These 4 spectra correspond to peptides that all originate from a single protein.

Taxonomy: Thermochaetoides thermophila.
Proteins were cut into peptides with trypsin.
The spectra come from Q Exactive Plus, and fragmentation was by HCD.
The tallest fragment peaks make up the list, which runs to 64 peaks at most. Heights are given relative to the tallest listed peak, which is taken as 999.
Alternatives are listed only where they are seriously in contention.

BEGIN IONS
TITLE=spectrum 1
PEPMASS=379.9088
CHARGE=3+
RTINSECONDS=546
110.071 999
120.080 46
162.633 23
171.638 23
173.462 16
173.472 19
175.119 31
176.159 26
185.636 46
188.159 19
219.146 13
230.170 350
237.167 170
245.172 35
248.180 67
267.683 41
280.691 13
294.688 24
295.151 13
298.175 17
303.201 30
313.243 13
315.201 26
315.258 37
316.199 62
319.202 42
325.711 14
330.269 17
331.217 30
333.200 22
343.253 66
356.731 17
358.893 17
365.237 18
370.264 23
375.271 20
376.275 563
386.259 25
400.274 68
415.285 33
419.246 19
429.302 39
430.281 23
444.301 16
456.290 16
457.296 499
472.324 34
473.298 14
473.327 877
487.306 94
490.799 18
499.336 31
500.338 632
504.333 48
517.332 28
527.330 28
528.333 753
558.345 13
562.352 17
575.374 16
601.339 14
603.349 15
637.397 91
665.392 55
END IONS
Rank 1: (+229.16)-LGGAHPK(+229.16)
Chance of being right: 0.95
Peaks accounted for:
m/z 110.071: imm. H
m/z 473.327: y(2)
m/z 528.333: b(4)
m/z 500.338: a(4)
m/z 376.275: y(1)
m/z 457.296: b(3)
m/z 230.170: cleaved tag
m/z 237.167: y(2) 2+
m/z 637.397: a(5)
m/z 400.274: b(2)
m/z 343.253: b(1)
m/z 665.392: b(5)
m/z 429.302: a(3)
m/z 315.258: a(1)
m/z 333.200: b(5) 2+

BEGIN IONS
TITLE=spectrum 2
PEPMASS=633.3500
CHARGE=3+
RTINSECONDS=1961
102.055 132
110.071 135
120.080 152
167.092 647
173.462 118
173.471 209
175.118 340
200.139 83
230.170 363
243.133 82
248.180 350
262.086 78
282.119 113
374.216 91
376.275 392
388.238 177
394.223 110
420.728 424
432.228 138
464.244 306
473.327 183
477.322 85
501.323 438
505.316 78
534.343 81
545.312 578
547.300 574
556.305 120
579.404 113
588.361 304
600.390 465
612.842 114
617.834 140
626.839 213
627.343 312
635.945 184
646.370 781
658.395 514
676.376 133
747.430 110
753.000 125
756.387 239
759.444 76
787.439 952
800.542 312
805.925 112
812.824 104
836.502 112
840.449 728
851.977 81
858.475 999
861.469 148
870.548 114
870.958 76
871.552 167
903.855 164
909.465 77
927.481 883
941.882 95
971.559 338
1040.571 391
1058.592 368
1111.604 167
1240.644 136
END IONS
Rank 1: (+229.16)-DSILEALSH(+57.02)VC(+57.02)VIR
Chance of being right: 0.90
Peaks accounted for:
m/z 858.475: b(6)
m/z 787.439: b(5)
m/z 927.481: y(7)
m/z 646.370: y(5)
m/z 840.449: y(6)
m/z 545.312: b(3)
m/z 547.300: y(4)
m/z 658.395: b(4)
m/z 420.728: y(6) 2+
m/z 1040.571: y(8)
m/z 1058.592: b(8)
m/z 230.170: cleaved tag
m/z 175.118: y(1)
m/z 971.559: b(7)
m/z 627.343: parent-H2O 3+
m/z 464.244: y(7) 2+
m/z 756.387: b(11) 2+
m/z 626.839: b(9) 2+
m/z 1111.604: y(9)
m/z 617.834: b(9)-H2O 2+
m/z 432.228: b(2)
m/z 1240.644: y(10)
m/z 110.071: imm. H
m/z 676.376: b(10) 2+
m/z 102.055: imm. E
m/z 556.305: y(9) 2+
m/z 282.119: int(SH(+57.02))
m/z 805.925: b(12) 2+
m/z 243.133: int(LE)
m/z 909.465: y(7)-H2O
m/z 759.444: a(5)

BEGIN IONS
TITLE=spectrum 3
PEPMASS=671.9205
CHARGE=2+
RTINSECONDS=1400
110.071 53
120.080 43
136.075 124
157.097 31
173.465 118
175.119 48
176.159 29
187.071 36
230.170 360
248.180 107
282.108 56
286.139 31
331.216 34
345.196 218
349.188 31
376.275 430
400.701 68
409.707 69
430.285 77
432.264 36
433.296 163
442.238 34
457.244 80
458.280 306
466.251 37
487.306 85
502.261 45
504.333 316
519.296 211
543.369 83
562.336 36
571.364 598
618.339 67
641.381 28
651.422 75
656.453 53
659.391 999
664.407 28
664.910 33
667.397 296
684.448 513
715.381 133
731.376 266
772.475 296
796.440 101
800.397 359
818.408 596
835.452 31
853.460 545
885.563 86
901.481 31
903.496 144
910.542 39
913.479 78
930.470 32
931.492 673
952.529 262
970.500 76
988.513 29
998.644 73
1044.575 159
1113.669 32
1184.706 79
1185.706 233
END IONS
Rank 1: (+229.16)-DLIIPQ(+0.98)GK(+229.16)
Chance of being right: 0.99
Peaks accounted for:
m/z 659.391: y(4)
m/z 571.364: b(3)
m/z 684.448: b(4)
m/z 376.275: y(1)
m/z 230.170: cleaved tag
m/z 458.280: b(2)
m/z 772.475: y(5)
m/z 345.196: b(1)
m/z 433.296: y(2)
m/z 885.563: y(6)
m/z 543.369: a(3)
m/z 430.285: a(2)
m/z 998.644: y(7)
m/z 656.453: a(4)
m/z 910.542: b(6)
m/z 562.336: y(3)
m/z 641.381: y(4)-H2O

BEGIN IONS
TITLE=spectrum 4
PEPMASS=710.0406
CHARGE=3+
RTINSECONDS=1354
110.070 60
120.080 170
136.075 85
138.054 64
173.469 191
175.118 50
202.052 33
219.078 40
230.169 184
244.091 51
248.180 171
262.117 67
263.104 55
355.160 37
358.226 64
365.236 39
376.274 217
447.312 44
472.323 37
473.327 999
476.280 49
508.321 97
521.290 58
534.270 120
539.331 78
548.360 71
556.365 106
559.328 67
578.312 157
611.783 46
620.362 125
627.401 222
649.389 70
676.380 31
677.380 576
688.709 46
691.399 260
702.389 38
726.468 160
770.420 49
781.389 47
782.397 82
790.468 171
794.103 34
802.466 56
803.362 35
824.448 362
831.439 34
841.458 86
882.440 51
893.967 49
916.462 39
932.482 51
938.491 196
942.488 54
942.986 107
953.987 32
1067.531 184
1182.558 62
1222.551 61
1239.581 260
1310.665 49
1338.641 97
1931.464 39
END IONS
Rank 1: (+229.16)-QYGVFNEN(+0.98)GVVAM(+15.99)PK(+229.16)
Chance of being right: 0.99
Peaks accounted for:
m/z 473.327: y(2)
m/z 677.380: b(4)
m/z 824.448: b(5)
m/z 691.399: y(4)
m/z 1239.581: b(9)
m/z 627.401: y(4)-CH4SO
m/z 376.274: y(1)
m/z 938.491: b(6)
m/z 230.169: cleaved tag
m/z 1067.531: b(7)
m/z 790.468: y(5)
m/z 120.080: imm. F
m/z 726.468: y(5)-CH4SO
m/z 578.312: b(3)
m/z 620.362: y(3)
m/z 556.365: y(3)-CH4SO
m/z 1338.641: b(10)
m/z 136.075: imm. Y
m/z 649.389: a(4)
m/z 262.117: int(FN)
m/z 358.226: b(1)
m/z 1182.558: b(8)
m/z 1222.551: b(9)-NH3
m/z 521.290: b(2)
m/z 244.091: int(NE)
m/z 688.709: parent-CH4SO 3+
m/z 219.078: int(AM(+15.99))

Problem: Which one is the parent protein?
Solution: Alcohol dehydrogenase-like protein (CTHT_0049370, G0SB93, Chaetomium thermophilum).

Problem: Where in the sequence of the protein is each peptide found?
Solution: DLIIPQGK (50-57), QYGVFNENGVVAMPK (124-138), LGGAHPK (269-275), DSILEALSHVCVIR (276-289).

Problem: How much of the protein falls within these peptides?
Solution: The peptides include 44 of the 346 residues of the protein (13%).